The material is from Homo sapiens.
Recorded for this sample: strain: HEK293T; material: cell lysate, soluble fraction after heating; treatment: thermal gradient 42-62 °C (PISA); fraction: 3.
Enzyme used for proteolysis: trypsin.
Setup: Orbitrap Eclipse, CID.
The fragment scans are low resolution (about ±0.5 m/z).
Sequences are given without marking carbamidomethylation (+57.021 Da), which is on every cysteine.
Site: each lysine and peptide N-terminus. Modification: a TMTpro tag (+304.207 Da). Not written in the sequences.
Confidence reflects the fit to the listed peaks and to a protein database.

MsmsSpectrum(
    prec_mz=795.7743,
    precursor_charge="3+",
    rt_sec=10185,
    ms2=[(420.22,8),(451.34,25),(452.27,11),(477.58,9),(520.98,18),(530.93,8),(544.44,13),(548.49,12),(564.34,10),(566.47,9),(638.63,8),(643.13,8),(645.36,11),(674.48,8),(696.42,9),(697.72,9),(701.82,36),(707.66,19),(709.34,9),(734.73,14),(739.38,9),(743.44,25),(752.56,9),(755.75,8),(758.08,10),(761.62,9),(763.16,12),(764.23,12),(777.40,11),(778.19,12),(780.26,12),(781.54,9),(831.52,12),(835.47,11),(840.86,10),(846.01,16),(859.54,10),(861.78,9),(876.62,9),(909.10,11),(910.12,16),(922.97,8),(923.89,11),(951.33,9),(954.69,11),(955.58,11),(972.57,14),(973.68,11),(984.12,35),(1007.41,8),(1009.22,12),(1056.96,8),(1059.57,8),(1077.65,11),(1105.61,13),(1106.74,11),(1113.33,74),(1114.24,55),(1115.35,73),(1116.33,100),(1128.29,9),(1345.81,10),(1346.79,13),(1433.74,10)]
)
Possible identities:
- DKTSPFELYQFFVR | 0.90
Modified residues: only the fixed ones
Chemical formula: C101[13C]14H171N21[15N]4O29
Monoisotopic mass: 2384.3026 Da
Mass error: -0.6 ppm
Matched intensity: 14%
Bond coverage: 8 of 13
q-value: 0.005
Protein match: Tyrosine--tRNA ligase, mitochondrial (YARS2, Q9Y2Z4)
Protein's organism: Homo sapiens
Measured neutral mass: 2384.301 Da
Assigned peaks: 707.66 -> b7++, 520.98 -> b4++, 972.57 -> y7, 973.68 -> y7 M+1, 835.47 -> b2-NH3, 859.54 -> y6, 1345.81 -> y10, 477.58 -> b3++, 696.42 -> y5, 643.13 -> b6++, 1056.96 -> b12++, 755.75 -> b8-NH3++, 420.22 -> b1